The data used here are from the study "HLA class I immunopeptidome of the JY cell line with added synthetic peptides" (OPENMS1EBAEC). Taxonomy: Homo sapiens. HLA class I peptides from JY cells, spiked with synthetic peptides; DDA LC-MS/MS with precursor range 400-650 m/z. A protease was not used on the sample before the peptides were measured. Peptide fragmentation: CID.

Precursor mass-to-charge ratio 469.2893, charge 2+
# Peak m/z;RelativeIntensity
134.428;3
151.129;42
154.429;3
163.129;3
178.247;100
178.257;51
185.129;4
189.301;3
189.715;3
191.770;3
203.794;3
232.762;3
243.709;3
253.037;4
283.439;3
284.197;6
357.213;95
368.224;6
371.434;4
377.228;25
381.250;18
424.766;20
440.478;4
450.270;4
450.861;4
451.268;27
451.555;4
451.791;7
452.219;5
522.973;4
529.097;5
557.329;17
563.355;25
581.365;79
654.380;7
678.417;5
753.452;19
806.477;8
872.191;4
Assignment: ALPVSLPQI [firm]
Calculated monoisotopic mass: 936.5644 Da
Precursor mass error: -0.4 ppm
Protein: Probable ATP-dependent RNA helicase DDX20 (DDX20, Q9UHI6)
Species: Homo sapiens
Residues the ladder does not order: A1-L2, P3-V4, S5-L6
Peak annotations: {"b2": 185.129, "y3": 357.213, "b4": 381.250, "b5-H2O": 450.270, "y5": 557.329, "b6-H2O": 563.355, "b6": 581.365, "b7": 678.417, "y7": 753.452, "b8": 806.477}